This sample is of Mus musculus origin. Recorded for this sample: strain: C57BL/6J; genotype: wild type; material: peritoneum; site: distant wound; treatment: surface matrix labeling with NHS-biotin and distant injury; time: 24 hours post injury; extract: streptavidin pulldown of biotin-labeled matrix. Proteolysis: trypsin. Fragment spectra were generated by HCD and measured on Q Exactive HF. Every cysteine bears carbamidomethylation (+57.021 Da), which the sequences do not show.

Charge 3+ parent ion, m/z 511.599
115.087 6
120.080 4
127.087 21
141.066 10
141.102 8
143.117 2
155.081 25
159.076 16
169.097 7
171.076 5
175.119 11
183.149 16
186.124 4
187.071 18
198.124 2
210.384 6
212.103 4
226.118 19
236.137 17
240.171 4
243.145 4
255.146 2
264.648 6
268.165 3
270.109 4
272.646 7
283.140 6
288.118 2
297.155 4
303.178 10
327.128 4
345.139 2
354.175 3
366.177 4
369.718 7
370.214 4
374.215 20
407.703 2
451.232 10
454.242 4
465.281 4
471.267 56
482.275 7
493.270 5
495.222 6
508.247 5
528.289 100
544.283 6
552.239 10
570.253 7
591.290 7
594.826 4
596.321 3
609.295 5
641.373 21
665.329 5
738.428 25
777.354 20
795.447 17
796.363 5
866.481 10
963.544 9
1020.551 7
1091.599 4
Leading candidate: GETGPAGPAGPIGPAGAR - firm, 99%
Modified residues: none; Theoretical neutral mass: 1531.7743 Da; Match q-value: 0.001
Peak annotations: int GP-CO = 127.087, int PA-CO = 141.102, int GP = 155.081, a2 = 159.076, int PA = 169.097, y1 = 175.119, b2 = 187.071, int GPA = 226.118, y5²⁺ = 236.137, y6²⁺ = 264.648, int GPI = 268.165, b3-H2O = 270.109, int GPAG = 283.140, b3 = 288.118, int AGPA = 297.155, y3 = 303.178, b4-H2O = 327.128, b4 = 345.139, y8²⁺ = 369.718, y4 = 374.215, int PAGPAG = 451.232, y5-NH3 = 454.242, y5 = 471.267, y11²⁺ = 482.275, b6-H2O = 495.222, y6 = 528.289, b7-H2O = 552.239, b7 = 570.253, y14²⁺ = 594.826, y7 = 641.373, y8 = 738.428, b10-H2O = 777.354, y9 = 795.447, y10 = 866.481, y11 = 963.544, y12 = 1020.551, y13 = 1091.599